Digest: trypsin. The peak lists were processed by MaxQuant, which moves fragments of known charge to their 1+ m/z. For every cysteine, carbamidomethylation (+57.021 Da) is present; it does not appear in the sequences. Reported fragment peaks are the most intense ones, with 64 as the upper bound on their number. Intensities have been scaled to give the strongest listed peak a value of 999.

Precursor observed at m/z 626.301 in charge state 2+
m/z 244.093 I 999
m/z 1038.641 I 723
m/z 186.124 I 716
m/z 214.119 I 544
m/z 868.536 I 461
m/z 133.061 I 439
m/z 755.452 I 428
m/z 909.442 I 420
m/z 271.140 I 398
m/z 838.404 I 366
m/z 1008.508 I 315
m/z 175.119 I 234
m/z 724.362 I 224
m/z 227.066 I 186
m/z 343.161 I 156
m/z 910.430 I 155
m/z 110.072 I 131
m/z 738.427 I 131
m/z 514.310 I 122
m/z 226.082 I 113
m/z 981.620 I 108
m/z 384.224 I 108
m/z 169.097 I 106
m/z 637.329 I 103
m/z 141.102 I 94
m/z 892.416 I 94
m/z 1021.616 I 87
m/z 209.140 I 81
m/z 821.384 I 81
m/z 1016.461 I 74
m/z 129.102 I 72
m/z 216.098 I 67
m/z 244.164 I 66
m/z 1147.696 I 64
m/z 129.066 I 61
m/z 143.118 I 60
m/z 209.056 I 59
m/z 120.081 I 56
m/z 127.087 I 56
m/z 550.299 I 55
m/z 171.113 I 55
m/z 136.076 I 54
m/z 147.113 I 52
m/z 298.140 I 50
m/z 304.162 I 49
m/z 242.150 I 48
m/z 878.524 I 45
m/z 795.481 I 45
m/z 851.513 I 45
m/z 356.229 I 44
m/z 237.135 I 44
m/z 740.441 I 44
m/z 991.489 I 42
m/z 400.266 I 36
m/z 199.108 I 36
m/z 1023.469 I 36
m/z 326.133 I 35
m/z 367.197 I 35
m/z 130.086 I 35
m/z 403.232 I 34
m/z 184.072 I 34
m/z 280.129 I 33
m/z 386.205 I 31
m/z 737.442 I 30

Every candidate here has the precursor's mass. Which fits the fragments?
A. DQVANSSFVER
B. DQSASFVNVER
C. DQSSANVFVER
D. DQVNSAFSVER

Answer A: DQVANSSFVER. b and y ions matched: 11 for A, 5 for B, 6 for C and 8 for D.

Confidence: 0.99
Assignments: [(120.081, "immonium F"), (175.119, "y1"), (216.098, "a2"), (226.082, "b2-H2O"), (227.066, "b2-NH3"), (244.093, "b2"), (304.162, "y2"), (326.133, "b3-NH3"), (343.161, "b3"), (386.205, "y3-NH3"), (403.232, "y3"), (550.299, "y4"), (637.329, "y5"), (724.362, "y6"), (821.384, "y7-NH3"), (838.404, "y7"), (892.416, "y8-NH3"), (909.442, "y8"), (991.489, "y9-NH3"), (1008.508, "y9")]